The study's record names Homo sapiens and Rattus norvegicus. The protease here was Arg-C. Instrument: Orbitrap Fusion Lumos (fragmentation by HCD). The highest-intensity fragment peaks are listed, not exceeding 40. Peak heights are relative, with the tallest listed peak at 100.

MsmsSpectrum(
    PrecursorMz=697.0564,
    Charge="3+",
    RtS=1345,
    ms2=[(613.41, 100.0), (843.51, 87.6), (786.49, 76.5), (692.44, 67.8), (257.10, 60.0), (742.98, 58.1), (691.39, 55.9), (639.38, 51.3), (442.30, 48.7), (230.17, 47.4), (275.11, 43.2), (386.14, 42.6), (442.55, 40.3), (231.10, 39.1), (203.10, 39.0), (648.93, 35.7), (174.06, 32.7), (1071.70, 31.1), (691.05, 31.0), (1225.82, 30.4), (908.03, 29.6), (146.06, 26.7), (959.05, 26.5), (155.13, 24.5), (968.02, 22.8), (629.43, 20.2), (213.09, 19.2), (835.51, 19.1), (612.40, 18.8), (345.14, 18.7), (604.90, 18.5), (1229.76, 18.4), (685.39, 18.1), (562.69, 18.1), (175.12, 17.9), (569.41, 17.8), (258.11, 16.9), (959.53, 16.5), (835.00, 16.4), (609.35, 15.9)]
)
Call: (ac)-MTENSTSAPAAK(tmt)PK(tmt)R
P(correct): 99%
Mods: acetylation on the N-terminus, a TMT 6/10/11-plex tag on K12 and a TMT 6/10/11-plex tag on K14
Mass error: +3.4 ppm
Intensity explained: 78%
Backbone bonds with an ion: 10 of 14
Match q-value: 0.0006
Protein match: Histone H1.0 (H1-0, P07305)
Position in protein: 1-15
Protein's organism: Homo sapiens
Precursor neutral mass: 2088.147 Da
Matched peaks:
a1: 146.06
b1: 174.06
y1: 175.12
internal TE-CO: 203.10
internal TE-H2O: 213.09
cleaved tag: 230.17
internal TE: 231.10
b2-H2O: 257.10
b2: 275.11
internal TEN: 345.14
b3-H2O: 386.14
y7-NH3++: 604.90
y3-NH3: 612.40
y7++: 613.41
y3: 629.43
y14+++: 639.38
y8++: 648.93
precursor-H2O+++: 691.05
precursor-NH3+++: 691.39
y9++: 692.44
y10++: 742.98
y11++: 786.49
y12-NH3++: 835.00
y12-NH3++ M+1: 835.51
y12++: 843.51
y13++: 908.03
y7: 1225.82